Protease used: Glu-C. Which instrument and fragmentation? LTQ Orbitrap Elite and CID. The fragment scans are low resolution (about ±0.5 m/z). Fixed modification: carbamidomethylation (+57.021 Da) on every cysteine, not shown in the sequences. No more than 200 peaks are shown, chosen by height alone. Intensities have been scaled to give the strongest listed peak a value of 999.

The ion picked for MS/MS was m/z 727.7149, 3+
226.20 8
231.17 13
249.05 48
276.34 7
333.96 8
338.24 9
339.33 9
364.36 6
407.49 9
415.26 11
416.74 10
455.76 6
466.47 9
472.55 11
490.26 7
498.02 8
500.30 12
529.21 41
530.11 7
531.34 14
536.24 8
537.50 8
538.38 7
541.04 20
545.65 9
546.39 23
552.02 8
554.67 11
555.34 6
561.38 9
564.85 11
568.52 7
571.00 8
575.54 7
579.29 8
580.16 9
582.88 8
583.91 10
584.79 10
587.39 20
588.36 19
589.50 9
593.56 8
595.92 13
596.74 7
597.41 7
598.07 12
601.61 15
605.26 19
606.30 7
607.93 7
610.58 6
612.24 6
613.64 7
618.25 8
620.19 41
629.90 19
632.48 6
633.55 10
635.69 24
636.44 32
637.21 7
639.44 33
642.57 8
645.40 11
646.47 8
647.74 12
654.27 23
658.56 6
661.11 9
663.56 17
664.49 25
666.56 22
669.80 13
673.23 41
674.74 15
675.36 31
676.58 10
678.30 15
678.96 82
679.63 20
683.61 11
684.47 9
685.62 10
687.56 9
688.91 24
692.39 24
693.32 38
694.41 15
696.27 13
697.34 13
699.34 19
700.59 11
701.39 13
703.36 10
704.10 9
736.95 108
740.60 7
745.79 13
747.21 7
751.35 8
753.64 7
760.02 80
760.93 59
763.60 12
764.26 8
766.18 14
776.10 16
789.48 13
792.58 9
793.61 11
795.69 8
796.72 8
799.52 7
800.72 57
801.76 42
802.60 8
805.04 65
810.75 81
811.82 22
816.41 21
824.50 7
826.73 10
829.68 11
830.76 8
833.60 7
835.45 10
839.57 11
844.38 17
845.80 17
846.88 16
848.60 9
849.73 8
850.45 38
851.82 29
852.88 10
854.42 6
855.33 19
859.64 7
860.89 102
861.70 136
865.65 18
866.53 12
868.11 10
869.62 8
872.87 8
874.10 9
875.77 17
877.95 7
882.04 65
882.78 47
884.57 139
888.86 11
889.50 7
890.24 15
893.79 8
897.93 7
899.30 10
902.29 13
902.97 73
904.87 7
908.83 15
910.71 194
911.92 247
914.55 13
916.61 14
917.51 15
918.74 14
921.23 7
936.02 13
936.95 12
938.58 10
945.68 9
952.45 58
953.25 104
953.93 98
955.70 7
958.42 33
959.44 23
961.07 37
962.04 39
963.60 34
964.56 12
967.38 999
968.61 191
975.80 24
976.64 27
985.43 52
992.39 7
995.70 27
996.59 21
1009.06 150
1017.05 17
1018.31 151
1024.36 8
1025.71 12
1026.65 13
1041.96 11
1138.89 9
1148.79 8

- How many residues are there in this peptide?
  Residue count: 18.

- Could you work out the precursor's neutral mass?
  M = (m/z − 1.00728) × 3 = 2180.123 Da.

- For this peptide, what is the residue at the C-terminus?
  Glutamate [E].

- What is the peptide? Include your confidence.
  VLSDPQRRKLYDQYGITE (0.95)

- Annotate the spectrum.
  967.38 [b16^2+], 910.71 [b15^2+], 678.96 [b11^2+ or b17^3+], 882.04 [b14^2+], 952.45 [b8], 800.72 [b13^2+], 249.05 [y2], 692.39 [y6-18]

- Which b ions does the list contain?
  b8, b13, b14, b15 and b16.

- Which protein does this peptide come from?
  Protein psi1 (psi1, Q09912), residues 54 to 71.